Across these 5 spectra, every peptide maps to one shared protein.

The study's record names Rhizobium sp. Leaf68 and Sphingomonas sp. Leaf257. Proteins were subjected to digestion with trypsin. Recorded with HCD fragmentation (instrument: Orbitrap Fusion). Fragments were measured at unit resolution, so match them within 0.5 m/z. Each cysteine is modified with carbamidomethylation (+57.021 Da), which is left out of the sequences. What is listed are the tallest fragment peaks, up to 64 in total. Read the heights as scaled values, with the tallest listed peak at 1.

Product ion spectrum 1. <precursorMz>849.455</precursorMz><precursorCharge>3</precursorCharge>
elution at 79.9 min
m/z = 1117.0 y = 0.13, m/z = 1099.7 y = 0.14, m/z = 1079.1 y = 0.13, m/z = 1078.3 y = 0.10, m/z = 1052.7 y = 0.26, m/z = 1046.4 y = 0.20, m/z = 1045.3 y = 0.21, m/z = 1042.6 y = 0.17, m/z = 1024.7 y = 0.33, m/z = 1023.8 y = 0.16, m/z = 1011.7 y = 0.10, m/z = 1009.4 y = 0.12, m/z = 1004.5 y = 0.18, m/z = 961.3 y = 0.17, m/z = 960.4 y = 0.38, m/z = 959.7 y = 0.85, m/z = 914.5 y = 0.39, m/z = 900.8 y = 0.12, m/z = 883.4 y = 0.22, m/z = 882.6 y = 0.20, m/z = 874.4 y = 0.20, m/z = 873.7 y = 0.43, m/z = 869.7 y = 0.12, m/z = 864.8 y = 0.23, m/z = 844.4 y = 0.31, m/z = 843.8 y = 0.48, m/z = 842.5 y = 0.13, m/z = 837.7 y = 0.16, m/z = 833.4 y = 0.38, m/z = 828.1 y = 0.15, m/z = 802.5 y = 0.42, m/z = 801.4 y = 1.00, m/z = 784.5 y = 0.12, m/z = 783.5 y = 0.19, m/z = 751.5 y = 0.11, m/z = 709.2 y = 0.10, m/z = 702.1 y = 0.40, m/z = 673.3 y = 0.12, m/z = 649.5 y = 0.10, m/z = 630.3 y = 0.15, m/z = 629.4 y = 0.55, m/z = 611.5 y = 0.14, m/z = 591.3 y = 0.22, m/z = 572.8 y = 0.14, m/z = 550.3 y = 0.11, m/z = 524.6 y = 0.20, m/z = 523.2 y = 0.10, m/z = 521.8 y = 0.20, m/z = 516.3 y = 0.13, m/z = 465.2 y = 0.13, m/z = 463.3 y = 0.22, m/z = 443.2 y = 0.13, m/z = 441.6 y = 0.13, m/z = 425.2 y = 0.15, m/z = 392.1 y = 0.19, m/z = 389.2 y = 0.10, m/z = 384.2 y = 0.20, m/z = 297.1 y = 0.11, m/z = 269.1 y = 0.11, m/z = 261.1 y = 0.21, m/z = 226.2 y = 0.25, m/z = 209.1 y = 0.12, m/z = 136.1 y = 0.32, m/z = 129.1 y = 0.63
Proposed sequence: KGGTVSVPGVYVGMGDKLPIGAAMNK [near certain]
Fragment ions:
y8 801.4
y19^2+ 959.7
y1-H2O 129.1
b7 629.4
p-H2O^3+ 843.8
b18^2+ 873.7
y8 isotope 802.5
y14^2+ 702.1
y9 914.5
y16^2+ 833.4
y10-H2O 1024.7
immonium Y 136.1
y21^2+ 1052.7
y6 591.3
y4 463.3
y2 261.1
y10^2+ 521.8
y17^2+ or b10 882.6
y3 392.1
b9 783.5
y10 1042.6
b7 isotope 630.3
b5-H2O 425.2
b12^2+ 572.8
b5 443.2
y13^2+ or y20^3+ 673.3
y20^2+ 1009.4
y15^2+ 751.5
b23^2+ 1078.3
b11^2+ 523.2

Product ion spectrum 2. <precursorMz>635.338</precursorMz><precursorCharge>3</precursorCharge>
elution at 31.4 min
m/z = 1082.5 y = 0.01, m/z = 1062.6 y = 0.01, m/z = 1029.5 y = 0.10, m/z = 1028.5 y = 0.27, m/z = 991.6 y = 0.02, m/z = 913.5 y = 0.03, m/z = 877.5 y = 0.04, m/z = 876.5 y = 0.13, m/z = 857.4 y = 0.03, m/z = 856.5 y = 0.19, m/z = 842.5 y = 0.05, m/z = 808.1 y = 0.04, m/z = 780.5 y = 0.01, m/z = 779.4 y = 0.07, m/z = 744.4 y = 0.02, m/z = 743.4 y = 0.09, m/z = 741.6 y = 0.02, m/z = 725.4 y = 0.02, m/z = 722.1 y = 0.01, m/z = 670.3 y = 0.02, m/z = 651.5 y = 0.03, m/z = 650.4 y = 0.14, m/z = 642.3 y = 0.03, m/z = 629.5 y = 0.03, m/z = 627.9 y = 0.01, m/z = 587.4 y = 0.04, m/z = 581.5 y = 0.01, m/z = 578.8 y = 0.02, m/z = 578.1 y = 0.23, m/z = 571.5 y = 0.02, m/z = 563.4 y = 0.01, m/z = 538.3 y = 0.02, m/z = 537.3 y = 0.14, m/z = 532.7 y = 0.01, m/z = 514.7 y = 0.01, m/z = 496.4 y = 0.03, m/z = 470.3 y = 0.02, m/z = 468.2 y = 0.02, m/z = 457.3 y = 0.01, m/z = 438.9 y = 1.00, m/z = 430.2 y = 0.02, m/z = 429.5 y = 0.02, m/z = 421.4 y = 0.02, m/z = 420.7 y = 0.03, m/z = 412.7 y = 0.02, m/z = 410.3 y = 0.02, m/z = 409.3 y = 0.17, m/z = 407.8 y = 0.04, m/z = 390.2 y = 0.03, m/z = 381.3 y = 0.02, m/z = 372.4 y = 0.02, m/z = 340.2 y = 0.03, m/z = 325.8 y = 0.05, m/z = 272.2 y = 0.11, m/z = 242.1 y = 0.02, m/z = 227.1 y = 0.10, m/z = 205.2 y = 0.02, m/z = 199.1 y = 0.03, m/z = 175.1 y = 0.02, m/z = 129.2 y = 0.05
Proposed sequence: GDVRVDTVADPEIKHPR [near certain]
Fragment ions:
y7^2+ 438.9
b10 1028.5
y15^3+ 578.1
b16-H2O^2+ 856.5
y3 409.3
y5 650.4
y4 537.3
y7 876.5
y2 or b3 272.2
b10 isotope 1029.5
b7 743.4
y6 779.4
b8 842.5
y7 isotope 877.5
y8^2+ 496.4
y5 isotope 651.5
b9 913.5
b6 642.3
y6^2+ 390.2
y4 isotope 538.3
y8 991.6
y1 175.1
b7^2+ 372.4
b7 isotope 744.4
y3 isotope 410.3
y9 1062.6
y6 isotope 780.5

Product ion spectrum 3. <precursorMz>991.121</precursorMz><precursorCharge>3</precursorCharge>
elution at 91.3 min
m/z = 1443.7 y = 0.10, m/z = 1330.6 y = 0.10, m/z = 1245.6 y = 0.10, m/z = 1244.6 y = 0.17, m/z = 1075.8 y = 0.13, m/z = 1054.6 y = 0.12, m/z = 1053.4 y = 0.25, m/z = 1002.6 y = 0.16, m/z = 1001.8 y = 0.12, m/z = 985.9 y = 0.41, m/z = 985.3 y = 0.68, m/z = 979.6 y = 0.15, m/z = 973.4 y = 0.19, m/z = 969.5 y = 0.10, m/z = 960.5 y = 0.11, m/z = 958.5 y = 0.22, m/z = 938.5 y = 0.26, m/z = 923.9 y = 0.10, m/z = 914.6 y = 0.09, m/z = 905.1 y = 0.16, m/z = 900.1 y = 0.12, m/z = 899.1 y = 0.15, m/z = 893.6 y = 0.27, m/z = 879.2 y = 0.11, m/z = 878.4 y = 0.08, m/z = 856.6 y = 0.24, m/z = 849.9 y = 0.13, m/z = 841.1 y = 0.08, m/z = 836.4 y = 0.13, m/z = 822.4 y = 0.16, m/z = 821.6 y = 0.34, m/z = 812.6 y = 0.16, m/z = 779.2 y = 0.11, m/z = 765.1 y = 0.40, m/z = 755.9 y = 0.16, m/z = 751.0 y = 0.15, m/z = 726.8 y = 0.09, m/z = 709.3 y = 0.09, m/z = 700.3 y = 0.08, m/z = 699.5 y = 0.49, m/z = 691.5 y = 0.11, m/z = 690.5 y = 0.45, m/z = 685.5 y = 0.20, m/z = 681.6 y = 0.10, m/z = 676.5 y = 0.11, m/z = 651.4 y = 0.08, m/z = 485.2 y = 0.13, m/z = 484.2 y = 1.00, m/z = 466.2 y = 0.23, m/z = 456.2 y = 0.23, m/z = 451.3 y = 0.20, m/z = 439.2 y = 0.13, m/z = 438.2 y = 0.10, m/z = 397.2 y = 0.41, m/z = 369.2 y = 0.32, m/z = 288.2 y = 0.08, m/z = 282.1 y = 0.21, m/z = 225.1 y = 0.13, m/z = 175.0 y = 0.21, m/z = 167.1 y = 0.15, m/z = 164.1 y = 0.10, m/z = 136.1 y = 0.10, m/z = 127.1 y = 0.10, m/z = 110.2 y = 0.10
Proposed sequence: AMGHSPAGLFGFSHMLGGYCGGQAEYLR [near certain]
Fragment ions:
b5 484.2
p-H2O^3+ 985.3
b14^2+ 699.5
b14-H2O^2+ 690.5
b4 397.2
b15^2+ 765.1
b16^2+ 821.6
a4 369.2
y8 893.6
y9 1053.4
y15^2+ 856.6
a5 456.2
b5-H2O 466.2
y1 175.0
y3 451.3
y17^2+ 973.4
y23^2+ 1244.6
b16-H2O^2+ 812.6
b15-H2O^2+ 755.9
y25^3+ 905.1
y19^2+ 1075.8
y7 836.4
b5 isotope 485.2
b17^2+ 849.9
y12 1330.6
immonium Y 136.1
b10 969.5
y26^3+ 923.9
immonium H 110.2
y13 1443.7
b8 709.3
b17-H2O^2+ or b25^3+ 841.1
b18^2+ 878.4
y5 651.4
y2 288.2

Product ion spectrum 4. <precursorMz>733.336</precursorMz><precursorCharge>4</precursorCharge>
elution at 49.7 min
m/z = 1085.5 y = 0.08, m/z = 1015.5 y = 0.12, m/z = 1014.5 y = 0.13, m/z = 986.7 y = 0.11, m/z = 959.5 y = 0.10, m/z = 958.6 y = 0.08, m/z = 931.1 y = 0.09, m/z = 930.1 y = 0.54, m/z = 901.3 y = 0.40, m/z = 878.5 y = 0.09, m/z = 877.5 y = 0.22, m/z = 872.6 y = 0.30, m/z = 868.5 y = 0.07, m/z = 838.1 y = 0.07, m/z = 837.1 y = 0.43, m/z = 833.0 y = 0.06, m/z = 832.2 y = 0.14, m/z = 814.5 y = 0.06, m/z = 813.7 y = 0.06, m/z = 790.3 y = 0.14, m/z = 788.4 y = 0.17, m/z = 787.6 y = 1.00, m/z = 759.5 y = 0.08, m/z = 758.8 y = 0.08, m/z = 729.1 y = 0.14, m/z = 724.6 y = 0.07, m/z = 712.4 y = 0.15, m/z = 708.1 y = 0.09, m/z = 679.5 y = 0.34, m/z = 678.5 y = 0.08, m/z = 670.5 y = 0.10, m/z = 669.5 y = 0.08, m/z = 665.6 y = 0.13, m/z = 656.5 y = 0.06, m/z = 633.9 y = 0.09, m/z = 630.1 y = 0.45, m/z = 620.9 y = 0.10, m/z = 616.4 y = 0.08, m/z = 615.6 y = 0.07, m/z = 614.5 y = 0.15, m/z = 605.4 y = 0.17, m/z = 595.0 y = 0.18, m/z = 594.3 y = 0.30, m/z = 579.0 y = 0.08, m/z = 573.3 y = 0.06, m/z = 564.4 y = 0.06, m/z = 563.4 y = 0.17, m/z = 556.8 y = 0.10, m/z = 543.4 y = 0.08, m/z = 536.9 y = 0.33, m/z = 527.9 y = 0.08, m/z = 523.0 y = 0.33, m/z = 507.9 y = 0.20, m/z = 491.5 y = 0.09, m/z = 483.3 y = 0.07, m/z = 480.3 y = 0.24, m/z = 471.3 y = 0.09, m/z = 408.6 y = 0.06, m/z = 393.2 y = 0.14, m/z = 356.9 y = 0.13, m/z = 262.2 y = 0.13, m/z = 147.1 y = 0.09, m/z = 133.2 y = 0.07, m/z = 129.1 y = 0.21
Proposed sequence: TKGRGPDSCIDAVGCEAAAHGAADAVMDK [near certain]
Fragment ions:
y16^2+ 787.6
y19^2+ 930.1
b12^2+ 630.1
y17^2+ 837.1
y27^3+ 901.3
b10^2+ 536.9
b11^2+ 594.3
y18^2+ 872.6
b9^2+ 480.3
y9 877.5
y1-H2O 129.1
y10^2+ 507.9
y5 563.4
b7 712.4
y13^2+ or y19-H2O^3+ 614.5
y3 393.2
p-H2O^4+ 729.1
b24^3+ 790.3
y10 1014.5
y2 262.2
b7^2+ 356.9
y20^2+ 986.7
y1 147.1
y9 isotope 878.5
b14^2+ 708.1
y11 1085.5
y15^2+ 758.8
y11^2+ 543.4
y12^2+ 579.0
b5-NH3 483.3
y5 isotope 564.4

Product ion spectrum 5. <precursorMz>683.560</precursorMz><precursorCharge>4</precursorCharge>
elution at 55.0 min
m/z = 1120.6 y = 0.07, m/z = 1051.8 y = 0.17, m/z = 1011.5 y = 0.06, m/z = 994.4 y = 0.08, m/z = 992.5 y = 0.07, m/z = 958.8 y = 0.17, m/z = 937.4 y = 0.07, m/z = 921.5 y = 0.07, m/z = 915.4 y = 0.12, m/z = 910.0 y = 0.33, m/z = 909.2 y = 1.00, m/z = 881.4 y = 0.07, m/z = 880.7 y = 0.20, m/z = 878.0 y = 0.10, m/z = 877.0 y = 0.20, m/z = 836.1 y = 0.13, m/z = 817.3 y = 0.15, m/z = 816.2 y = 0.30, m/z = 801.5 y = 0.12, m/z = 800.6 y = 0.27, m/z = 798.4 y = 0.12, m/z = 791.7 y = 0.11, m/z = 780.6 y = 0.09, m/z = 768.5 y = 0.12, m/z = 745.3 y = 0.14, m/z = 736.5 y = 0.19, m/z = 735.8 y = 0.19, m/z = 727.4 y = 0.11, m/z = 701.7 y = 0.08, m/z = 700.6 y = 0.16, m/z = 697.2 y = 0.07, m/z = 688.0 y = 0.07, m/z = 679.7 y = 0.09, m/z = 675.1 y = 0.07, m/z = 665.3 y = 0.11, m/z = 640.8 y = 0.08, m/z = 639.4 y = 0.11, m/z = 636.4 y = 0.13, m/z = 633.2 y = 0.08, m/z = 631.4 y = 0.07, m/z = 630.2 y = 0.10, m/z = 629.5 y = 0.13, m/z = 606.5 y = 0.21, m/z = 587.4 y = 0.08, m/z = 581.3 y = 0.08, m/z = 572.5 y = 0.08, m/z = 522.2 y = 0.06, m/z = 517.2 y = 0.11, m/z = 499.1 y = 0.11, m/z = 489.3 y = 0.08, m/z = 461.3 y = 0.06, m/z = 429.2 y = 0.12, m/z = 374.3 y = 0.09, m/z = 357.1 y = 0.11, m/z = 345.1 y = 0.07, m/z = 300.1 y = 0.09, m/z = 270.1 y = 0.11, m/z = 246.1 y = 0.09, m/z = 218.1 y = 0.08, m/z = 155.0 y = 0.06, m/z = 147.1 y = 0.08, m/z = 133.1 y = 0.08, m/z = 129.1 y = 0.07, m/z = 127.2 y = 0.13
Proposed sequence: GPDSCIDAVGCEAAAHGAADAVM[Oxidation]DKVK [near certain]
Fragment ions:
y18^2+ 909.2
b8 816.2
y16^2+ 800.6
y18^3+ 606.5
y17^2+ 880.7
y15^2+ 735.8
y19^2+ 958.8
y21^2+ 1051.8
y14^2+ 700.6
b8 isotope 817.3
b7 745.3
a2 127.2
y12^2+ 629.5
y5 636.4
b8-H2O 798.4
b9 915.4
b4 357.1
b5 517.2
b5-H2O 499.1
b3 270.1
y13^2+ 665.3
y19^3+ 639.4
b6 630.2
y2 246.1
y3 374.3
y4 489.3
y17^3+ 587.4
y1 147.1
y1-H2O 129.1
y9 992.5
y8 921.5
y11 1120.6
b2 155.0

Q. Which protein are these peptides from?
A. Glutathione-dependent formaldehyde dehydrogenase (HKX05_19815, A0A7Y7QYK4, Sphingomonas sanguinis).

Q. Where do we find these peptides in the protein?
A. GDVRVDTVADPEIKHPR (10-26), AMGHSPAGLFGFSHMLGGYCGGQAEYLR (117-144), TKGRGPDSCIDAVGCEAAAHGAADAVMDK (249-277), GPDSCIDAVGCEAAAHGAADAVMDKVK (253-279), KGGTVSVPGVYVGMGDKLPIGAAMNK (301-326).

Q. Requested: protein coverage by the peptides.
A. Covered residues: 102/391 (26%).